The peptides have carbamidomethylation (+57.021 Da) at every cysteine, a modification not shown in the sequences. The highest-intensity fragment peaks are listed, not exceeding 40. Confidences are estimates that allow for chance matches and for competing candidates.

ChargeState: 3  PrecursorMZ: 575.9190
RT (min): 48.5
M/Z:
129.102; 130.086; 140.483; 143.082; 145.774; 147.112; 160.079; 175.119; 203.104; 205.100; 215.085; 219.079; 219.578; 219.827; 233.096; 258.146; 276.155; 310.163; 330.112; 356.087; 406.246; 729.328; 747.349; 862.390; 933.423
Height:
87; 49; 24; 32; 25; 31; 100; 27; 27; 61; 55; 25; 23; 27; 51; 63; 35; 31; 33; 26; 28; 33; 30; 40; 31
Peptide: MTEM(ox)AAAAADAERDEK
Confidence: good, 90%
Elemental formula: C67H112N20O29S2; Theoretical neutral mass: 1724.7346 Da; Precursor error: +0.4 ppm; Matched intensity: 59%; Cleavages seen: 6 of 15; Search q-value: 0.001; From protein: Superoxide dismutase, putative (LtaPh_3027600, A0A640KMR3); Protein positions: 37-52; Order not shown by the fragments: M1-T2, E3-A8, A11-D14
Labelled peaks: 129.102 is y1-18, 130.086 is y1-17, 143.082 is int AA, 147.112 is y1, 205.100 is a2, 215.085 is b2-18, 219.079 is int M(ox)A, 233.096 is b2, 258.146 is y2-18, 276.155 is y2, 747.349 is y6, 862.390 is y7, 933.423 is y8

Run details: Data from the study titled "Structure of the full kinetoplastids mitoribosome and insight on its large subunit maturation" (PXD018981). Species listed for the study: Leishmania tarentolae and Trypanosoma cruzi cruzi. Cleaved with trypsin. Instrument for these spectra: Q Exactive.